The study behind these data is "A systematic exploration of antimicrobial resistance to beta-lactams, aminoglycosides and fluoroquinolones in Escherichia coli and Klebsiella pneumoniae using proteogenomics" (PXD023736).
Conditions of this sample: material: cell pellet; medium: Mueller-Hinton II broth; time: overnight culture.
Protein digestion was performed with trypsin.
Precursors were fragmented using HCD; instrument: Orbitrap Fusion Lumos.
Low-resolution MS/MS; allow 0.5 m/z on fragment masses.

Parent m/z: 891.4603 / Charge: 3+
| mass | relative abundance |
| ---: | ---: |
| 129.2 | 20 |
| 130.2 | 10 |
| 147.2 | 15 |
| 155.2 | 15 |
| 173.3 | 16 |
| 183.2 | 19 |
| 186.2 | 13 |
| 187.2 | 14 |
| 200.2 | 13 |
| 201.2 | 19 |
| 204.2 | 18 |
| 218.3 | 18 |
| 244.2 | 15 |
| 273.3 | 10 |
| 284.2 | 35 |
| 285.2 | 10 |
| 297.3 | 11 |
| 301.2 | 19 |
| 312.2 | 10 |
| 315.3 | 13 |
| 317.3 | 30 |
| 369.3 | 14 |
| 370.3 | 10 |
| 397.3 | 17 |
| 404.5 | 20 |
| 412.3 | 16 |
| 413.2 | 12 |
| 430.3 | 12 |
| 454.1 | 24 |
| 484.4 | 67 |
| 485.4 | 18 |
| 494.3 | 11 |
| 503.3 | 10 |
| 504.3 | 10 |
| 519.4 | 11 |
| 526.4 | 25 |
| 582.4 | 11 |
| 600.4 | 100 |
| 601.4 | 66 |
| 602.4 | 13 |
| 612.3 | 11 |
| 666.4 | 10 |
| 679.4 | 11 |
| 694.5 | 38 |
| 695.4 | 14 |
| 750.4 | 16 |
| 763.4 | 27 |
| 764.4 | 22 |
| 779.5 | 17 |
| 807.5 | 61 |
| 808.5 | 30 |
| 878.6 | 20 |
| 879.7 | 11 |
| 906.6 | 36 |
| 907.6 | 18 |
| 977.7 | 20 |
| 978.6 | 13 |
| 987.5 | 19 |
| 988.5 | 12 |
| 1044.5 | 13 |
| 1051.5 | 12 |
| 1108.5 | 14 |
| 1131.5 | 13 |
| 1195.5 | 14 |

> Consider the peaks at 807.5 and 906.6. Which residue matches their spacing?
Between the peaks lies a gap of 99.1, matching valine (V), for which the residue mass is 99.1.

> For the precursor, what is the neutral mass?
2671.359 Da, calculated as (m/z − 1.00728) × 3.

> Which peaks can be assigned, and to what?
y1 +K	147.2
y2 +A	218.3
y3 +V	317.3
y5 +TT	519.4
y6 +C[Carbamidomethyl]	679.4
y7 +A	750.4
y10 +PGM[Oxidation]	1051.5
y10^2+	526.4
y11 +G	1108.5
y12 +S	1195.5
b3 +VRI	369.3
b4 +D	484.4
b6 +PI	694.5
b7 +I	807.5
b7^2+	404.5
b8 +V	906.6
b9 +A	977.7
y2-H2O	200.2
y2-NH3	201.2
a6	666.4
b4 13C	485.4
b6 13C	695.4
b7 13C	808.5
b8 13C	907.6
b9 13C	978.6

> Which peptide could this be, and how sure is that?
  VRIDPIIVAQDGSLSGPGM[Oxidation]AC[Carbamidomethyl]TTVAK (99%)

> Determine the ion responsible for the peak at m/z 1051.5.
Peak at m/z 1051.5, assigned y10: the last 10 residues (PGMACTTVAK), charge 1+.

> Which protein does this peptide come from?
Endolytic peptidoglycan transglycosylase RlpA (rlpA, Q8XBQ1), residues 164 to 189.

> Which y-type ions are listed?
y1, y2, y3, y5, y6, y7, y10, y11 and y12.